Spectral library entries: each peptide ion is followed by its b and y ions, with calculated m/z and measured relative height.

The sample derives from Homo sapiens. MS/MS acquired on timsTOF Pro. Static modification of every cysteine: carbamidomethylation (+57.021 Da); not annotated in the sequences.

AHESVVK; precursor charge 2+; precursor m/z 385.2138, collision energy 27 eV
209.103 58 b2
246.181 56 y2
338.146 54 b3
345.250 96 y3
425.178 56 b4
432.282 27 y4
524.246 15 b5
561.324 45 y5
698.383 100 y6

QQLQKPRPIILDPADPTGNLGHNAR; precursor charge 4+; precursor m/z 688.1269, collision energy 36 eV
360.199 21 y3
370.208 33 b3
419.718 39 y8^2
470.241 31 y9^2
497.258 25 y4
498.267 42 b4
518.768 100 y10^2
554.279 100 y5
576.281 62 y11^2
601.872 24 b10^2
611.800 19 y12^2
626.362 27 b5
658.414 65 b11^2
660.326 39 y13^2
667.363 45 y6
715.928 80 b12^2
723.415 31 b6
774.382 28 y15^2
781.406 17 y7
838.428 59 y8
857.486 31 b15^2
879.516 57 b7
939.476 43 y9
976.569 24 b8
985.047 6 b18^2
1036.528 49 y10
1151.555 21 y11
1430.848 13 b12

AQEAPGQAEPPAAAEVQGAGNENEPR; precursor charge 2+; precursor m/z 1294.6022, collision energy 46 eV
272.172 52 y2
329.146 39 b3
400.183 66 b4
401.214 58 y3
515.257 21 y4
554.257 20 b6
682.315 52 b7
753.353 100 b8
815.364 37 y7
882.395 59 b9
979.448 22 b10
1071.481 35 y10
1218.575 25 b13
1299.592 11 y12
1645.782 13 b17